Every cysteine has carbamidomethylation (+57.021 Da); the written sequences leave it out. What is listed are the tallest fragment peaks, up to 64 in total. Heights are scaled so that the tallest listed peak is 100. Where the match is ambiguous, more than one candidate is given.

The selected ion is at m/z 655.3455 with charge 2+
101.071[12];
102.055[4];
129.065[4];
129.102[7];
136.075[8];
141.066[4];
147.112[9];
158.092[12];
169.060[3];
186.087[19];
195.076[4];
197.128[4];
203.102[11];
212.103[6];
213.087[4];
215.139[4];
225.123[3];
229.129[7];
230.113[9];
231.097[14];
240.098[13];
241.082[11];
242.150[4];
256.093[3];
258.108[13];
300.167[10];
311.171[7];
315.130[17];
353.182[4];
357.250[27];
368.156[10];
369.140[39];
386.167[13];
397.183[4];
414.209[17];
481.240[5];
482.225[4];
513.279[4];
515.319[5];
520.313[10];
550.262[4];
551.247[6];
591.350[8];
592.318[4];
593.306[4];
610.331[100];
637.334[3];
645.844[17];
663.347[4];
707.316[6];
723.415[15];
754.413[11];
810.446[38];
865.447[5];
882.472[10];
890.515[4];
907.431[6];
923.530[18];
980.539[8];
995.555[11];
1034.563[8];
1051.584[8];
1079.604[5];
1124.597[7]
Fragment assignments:
- y1 +K, 147.112
- y3 +PI, 357.250
- y4 +Y, 520.313
- y5 +A, 591.350
- y6 +Y, 754.413
- y7 +Q, 882.472
- y8 +I, 995.555
- y9 +E, 1124.597
- b2 +NA, 186.087
- b3 +E, 315.130
- y1-H2O, 129.102
- y7-NH3, 865.447
- b2-NH3, 169.060
- a2, 158.092
- imm Q, 101.071
- imm E, 102.055
- imm Y, 136.075
Interpretation: NAEIQYAYPIK
Estimated probability: 0.99
Other contenders: none
Mods: none
Calculated mass: 1308.6714 Da
Bond coverage: 8 of 10
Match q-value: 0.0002
Neutral mass: 1308.676 Da
Residues the ladder does not order: N1-A2, P9-I10

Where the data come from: The biological source of the sample is Prevotella intermedia ATCC 25611 = DSM 20706. Sample conditions: strain: ATCC 25611. The proteins were cleaved with trypsin. Analysis was carried out on Orbitrap Fusion Lumos.